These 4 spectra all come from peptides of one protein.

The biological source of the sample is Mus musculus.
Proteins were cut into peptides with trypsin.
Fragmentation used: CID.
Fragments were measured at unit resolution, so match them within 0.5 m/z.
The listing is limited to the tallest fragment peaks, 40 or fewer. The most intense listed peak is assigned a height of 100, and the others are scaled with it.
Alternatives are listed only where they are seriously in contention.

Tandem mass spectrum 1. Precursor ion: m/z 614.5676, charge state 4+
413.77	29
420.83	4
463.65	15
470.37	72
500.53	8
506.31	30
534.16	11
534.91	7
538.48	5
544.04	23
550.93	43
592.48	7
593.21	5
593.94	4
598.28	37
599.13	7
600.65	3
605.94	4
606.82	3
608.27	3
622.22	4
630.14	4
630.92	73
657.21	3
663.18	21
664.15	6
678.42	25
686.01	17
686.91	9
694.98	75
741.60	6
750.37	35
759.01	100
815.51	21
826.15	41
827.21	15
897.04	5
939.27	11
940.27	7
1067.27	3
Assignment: (tmt)-AFSQYLQQC(cam)PFDEHVK(tmt)
Posterior probability: 0.99
Lower-ranked matches: none
Assignments:
ion	m/z
b5++	413.77
y8+++	420.83
y9+++	463.65
y10+++	506.31
b7++	534.16
y11+++	544.04
y7++	550.93
b8++ or y12+++	598.28
y8++	630.92
b4	663.18
b4 iso1	664.15
b9++	678.42
y9-H2O++ or y9-NH3++	686.01
y9++	694.98
y10++	759.01
y11++	815.51
b5	826.15
b5 iso1	827.21
y12++	897.04
b6	939.27
b6 iso1	940.27
b7	1067.27

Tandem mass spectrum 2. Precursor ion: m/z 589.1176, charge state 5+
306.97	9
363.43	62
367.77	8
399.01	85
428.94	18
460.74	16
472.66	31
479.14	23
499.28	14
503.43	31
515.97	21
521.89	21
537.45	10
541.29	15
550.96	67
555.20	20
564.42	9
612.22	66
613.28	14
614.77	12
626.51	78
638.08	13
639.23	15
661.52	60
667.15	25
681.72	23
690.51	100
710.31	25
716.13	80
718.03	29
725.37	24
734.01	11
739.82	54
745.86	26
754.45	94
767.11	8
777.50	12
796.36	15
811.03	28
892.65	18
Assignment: (tmt)-GLVLIAFSQYLQQC(triox)PFDEHVK(tmt)
Posterior probability: 0.90
Lower-ranked matches: none
Assignments:
ion	m/z
b3	499.28
y10+++	503.43
y7++	550.96
y3 or b4	612.22
y13+++	638.08
b10++	661.52
y14+++	667.15
y9++	690.51
y15+++	716.13
b11++	718.03
b5	725.37
y16+++	739.82
y10++	754.45
y17+++	777.50
b6	796.36
y11++	811.03
y12++	892.65

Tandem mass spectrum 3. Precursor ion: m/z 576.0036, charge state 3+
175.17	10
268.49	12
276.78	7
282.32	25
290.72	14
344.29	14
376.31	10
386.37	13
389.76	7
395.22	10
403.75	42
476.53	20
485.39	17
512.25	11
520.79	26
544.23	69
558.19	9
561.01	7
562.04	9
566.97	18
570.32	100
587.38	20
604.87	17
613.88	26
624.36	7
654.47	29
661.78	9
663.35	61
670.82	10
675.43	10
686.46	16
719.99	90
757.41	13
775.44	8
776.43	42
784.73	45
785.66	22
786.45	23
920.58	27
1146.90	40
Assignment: (tmt)-RH(cam)PEYAVSVLLR
Posterior probability: 0.90
Lower-ranked matches: none
Assignments:
ion	m/z
y1	175.17
b2++	290.72
b1	386.37
b4++	403.75
b5++	485.39
b6++	520.79
y5	587.38
b8-H2O++	604.87
b8++	613.88
b9-H2O++	654.47
b9++	663.35
y11++	670.82
y6	686.46
b10++	719.99
y7	757.41
b11++	776.43
y8	920.58
y10	1146.90

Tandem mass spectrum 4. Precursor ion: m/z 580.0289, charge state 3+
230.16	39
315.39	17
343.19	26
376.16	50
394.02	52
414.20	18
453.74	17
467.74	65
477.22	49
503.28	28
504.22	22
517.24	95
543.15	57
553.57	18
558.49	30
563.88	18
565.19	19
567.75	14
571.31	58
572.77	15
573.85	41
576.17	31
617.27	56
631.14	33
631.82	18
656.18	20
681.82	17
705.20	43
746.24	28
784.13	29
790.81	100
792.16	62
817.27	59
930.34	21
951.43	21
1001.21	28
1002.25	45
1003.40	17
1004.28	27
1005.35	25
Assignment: (tmt)-K(tmt)AEFVEVTK(tmt)
Posterior probability: 0.99
Lower-ranked matches: none
Assignments:
ion	m/z
y1	376.16
b4++	467.74
y2	477.22
b5++	517.24
b6-H2O++	572.77
p-H2O+++	573.85
y3 or y8++	576.17
b7++	631.14
b8++	681.82
y4	705.20
y6	951.43

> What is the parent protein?
Albumin (ALB, P02769, Bos taurus).

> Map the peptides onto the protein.
GLVLIAFSQYLQQCPFDEHVK (45-65), AFSQYLQQCPFDEHVK (50-65), KAEFVEVTK (248-256), RHPEYAVSVLLR (360-371).

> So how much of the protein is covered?
Residue count: 42 covered of 607 total (7%).